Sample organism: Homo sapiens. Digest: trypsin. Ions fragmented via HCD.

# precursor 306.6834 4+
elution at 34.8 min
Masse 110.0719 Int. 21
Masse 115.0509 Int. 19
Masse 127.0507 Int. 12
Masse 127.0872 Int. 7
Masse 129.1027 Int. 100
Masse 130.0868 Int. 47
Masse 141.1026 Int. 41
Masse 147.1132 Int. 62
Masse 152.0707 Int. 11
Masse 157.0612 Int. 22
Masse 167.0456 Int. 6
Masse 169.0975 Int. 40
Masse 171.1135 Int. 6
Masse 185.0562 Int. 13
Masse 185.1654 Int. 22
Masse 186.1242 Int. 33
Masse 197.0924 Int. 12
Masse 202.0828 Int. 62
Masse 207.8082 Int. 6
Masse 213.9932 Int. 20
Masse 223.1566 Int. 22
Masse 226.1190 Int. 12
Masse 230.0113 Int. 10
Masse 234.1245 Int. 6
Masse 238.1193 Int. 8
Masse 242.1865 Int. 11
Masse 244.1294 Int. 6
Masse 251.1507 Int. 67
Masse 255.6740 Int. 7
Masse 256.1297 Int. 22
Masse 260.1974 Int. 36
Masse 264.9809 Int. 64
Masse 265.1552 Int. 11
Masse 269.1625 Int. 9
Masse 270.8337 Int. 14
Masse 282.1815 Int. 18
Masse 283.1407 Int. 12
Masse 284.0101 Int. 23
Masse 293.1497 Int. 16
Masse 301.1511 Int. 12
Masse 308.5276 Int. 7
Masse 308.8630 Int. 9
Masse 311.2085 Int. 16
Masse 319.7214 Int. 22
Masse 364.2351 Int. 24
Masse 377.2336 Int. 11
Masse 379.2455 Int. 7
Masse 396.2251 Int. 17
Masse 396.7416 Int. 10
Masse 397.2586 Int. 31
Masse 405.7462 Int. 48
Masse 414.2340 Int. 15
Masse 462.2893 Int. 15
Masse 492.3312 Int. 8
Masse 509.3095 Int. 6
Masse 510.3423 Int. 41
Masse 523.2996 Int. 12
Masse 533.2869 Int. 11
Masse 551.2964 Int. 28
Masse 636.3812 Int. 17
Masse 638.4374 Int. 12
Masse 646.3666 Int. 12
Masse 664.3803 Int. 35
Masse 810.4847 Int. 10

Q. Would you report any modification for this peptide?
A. No reportable modification.

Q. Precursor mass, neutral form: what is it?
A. Evaluating 4 × (m/z − 1.00728) gives 1222.704 Da.

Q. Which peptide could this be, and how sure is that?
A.
1. SNVLGDKLHIK - 99%

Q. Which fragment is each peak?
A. immonium H at 110.0719, y1-H2O at 129.1027, y1-NH3 at 130.0868, y1 at 147.1132, b2-NH3 at 185.0562, b2 at 202.0828, y2-H2O at 242.1865, y4^2+ at 255.6740, y2 at 260.1974, y7^3+ at 270.8337, b3-H2O at 283.1407, b3 at 301.1511, y8^3+ at 308.5276, y5-NH3^2+ at 311.2085, y5^2+ at 319.7214, internal LHI at 364.2351, y6^2+ at 377.2336, y3-H2O at 379.2455, b4-H2O at 396.2251, y7-H2O^2+ at 396.7416, y3 at 397.2586, y7^2+ at 405.7462, b4 at 414.2340, y8^2+ at 462.2893, y4-H2O at 492.3312, y4 at 510.3423, y5 at 638.4374, y7 at 810.4847

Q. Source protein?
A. Myeloid leukemia factor 1 (MLF1, P58340), residues 249 to 259.